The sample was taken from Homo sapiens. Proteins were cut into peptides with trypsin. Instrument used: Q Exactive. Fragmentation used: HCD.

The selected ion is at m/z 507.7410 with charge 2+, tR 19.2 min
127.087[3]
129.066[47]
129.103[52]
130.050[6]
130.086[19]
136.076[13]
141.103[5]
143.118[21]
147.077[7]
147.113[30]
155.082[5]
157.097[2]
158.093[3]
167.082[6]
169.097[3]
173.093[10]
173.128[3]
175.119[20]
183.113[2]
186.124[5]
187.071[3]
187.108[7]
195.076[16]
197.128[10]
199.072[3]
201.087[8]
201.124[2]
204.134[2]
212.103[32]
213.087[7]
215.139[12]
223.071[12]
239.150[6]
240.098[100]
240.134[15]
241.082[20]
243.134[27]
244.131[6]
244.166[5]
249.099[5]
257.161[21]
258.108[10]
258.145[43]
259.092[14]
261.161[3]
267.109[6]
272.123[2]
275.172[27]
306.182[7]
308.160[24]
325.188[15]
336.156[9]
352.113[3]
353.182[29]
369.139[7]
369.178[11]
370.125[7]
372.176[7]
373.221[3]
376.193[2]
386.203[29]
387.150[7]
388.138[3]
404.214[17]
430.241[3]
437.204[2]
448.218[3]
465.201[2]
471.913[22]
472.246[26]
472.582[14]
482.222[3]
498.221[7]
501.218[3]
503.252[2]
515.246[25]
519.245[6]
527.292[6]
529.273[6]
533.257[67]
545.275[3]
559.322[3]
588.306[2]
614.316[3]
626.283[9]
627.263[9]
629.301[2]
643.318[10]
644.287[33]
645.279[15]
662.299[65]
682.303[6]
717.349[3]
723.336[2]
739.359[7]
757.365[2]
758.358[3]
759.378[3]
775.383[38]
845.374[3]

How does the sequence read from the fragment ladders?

The precursor's neutral mass is 1013.467 Da, given m/z 507.7410 and charge 2+.

In the y series, reading runs from the C-terminus and begins at water plus a proton (19.018):
y1 147.113: +128.095 = K
y2 275.172: +128.059 = Q
y3 404.214: +129.042 = E
y4 533.257: +129.043 = E
y5 662.299: +129.042 = E
y6 775.383: +113.084 = L/I
Remaining mass between the last y ion and MH+: 239.09 = a gap (residues unknown)

b series (read from the N-terminus; start 1.007, a proton):
b? 240.098: +239.091 = a gap (residues unknown)
b? 353.182: +113.084 = L/I
b? 482.222: +129.040 = E

These singly charged ions give only part of the sequence: [239.091 Da]LEEEQK. Any L could be I.

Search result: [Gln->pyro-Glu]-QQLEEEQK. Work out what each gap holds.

The gap of 239.091 is [Gln->pyro-Glu]-QQ, calculated 239.091.
The peptide's calculated mass is 1013.467 Da.

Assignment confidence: 99%
Ions assigned: y1-18 129.103; y1-17 130.086; y1 147.113; a2 212.103; int. LE-28 215.139; b2-17 223.071; b2 240.098; int. EE-18 241.082; int. LE 243.134; y2-18 257.161; int. EQ 258.108; y2-17 258.145; int. EE 259.092; y2 275.172; a3 325.188; b3-17 336.156; b3 353.182; int. EEQ-18 369.139; int. EEE-18 370.125; int. LEE 372.176; y3-18 386.203; int. EEQ 387.150; int. EEE 388.138; y3 404.214; b4-17 465.201; b4 482.222; int. LEEE 501.218; y4-18 515.246; y4 533.257; y5-18 644.287; y5-17 645.279; y5 662.299; y6-17 758.358; y6 775.383